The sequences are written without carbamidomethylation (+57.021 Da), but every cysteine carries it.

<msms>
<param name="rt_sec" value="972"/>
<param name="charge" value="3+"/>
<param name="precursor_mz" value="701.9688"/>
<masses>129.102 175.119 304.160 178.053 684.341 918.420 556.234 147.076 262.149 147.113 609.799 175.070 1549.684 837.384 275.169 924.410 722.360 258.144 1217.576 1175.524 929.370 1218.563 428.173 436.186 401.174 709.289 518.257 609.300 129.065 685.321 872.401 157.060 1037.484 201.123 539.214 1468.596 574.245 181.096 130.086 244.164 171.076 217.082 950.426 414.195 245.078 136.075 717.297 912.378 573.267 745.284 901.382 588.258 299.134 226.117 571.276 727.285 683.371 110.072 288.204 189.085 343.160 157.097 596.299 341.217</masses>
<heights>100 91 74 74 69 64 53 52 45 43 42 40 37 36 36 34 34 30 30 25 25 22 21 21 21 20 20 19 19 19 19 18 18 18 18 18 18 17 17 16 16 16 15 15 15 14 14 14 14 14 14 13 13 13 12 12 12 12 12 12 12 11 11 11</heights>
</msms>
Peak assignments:
147.113: y1
436.186: y3
918.420: y8
1175.524: y10
588.258: y10++
401.174: b3
745.284: b6
929.370: b8
129.102: y1-H2O
130.086: y1-NH3
258.144: y2-H2O
727.285: b6-H2O
717.297: a6
Best candidate: ERDPCSPSPCGPNTICEK, highly likely
Monoisotopic mass: 2102.8820 Da; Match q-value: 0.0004; Source protein: Uncharacterized protein LOC551170 isoform X1 (LOC551170, A0A7M7KZT6); Taxon: Apis mellifera; Stretches of unproven order: E1-D3, P4-S6, P7-S8, P9-C10, G11-I15, C16-E17

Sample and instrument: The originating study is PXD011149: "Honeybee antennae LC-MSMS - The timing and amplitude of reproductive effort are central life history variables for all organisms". Material from Apis mellifera was analysed. The study asks why honey bees selected for royal jelly production raise far more queens, focusing on sensory differences in nurse bees. Antennal proteomes of nurse bees from unselected Italian bees and royal jelly bees (3 colonies each) were compared by label-free quantification. The protease here was trypsin. Instrument: Q Exactive.